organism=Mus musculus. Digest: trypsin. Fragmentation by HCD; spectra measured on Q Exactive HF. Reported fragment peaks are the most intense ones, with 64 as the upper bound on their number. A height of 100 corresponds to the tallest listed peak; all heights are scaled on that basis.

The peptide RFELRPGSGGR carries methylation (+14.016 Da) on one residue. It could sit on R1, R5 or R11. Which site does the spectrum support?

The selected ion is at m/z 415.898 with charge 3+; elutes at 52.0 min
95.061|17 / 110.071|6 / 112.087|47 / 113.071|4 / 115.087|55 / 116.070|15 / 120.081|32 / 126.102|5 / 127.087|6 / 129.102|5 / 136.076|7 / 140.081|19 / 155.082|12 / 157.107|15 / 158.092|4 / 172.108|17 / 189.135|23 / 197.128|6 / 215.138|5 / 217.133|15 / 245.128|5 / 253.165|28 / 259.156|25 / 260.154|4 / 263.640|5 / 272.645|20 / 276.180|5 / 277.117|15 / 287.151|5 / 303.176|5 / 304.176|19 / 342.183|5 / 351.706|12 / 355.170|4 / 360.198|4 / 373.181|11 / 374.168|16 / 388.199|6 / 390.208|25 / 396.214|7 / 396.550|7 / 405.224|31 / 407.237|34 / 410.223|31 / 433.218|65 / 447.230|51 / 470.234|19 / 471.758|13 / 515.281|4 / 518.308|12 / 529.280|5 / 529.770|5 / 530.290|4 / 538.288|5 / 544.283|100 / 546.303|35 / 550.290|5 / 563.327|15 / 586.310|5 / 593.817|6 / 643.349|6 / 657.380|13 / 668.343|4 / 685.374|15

The modification lies on R11, hence RFELRPGSGGR(me). Looking at y4 at 390.208, y5 at 447.230 and y6 at 544.283, the match is with R11, not with R5. Checked against y4 at 390.208, y6 at 544.283 and b4 at 546.303: R11 fits, no fit for R1.

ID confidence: probable
Peak assignments:
189.135	y1
303.176	y3
390.208	y4
447.230	y5
544.283	y6
272.645	y6²⁺
407.237	y8²⁺
471.758	y9²⁺
304.176	b2
433.218	b3
546.303	b4
351.706	b5²⁺
529.280	b10²⁺
172.108	y1-NH3
373.181	y4-NH3
263.640	y6-H2O²⁺
342.183	y7-NH3²⁺
287.151	b2-NH3
685.374	b5-NH3
276.180	a2
405.224	a3
518.308	a4
410.223	p-NH3³⁺
127.087	int(PG-CO)
155.082	int(PG)
277.117	int(FE)
112.087	imm. R-NH3
120.081	imm. F